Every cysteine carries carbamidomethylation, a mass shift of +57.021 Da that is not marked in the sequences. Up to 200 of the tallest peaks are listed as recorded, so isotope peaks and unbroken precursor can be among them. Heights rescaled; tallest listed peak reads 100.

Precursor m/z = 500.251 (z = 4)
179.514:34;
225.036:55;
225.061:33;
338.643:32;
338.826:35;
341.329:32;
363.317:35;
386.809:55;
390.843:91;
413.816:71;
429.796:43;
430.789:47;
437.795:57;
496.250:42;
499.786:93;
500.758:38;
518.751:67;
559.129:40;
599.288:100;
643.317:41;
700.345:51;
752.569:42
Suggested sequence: KNENKVNNATNATHNNSK
ID confidence: 60%
Other contenders: something else, 40%
Precursor neutral mass: 1996.975 Da
Interpreted peaks: 599.288 y5, 700.345 y6

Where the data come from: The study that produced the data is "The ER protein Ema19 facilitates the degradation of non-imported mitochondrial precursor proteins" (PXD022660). The study's record names Chlamydomonas reinhardtii and Saccharomyces cerevisiae. Sample conditions: material: cell lysate; medium: full medium with 2% glucose; extract: GFP-Trap co-immunoprecipitation, on-bead tryptic digest. The proteins had been digested by trypsin. Instrument used: Q Exactive HF. Fragments with a clear isotope pattern were recalculated as singly charged ions.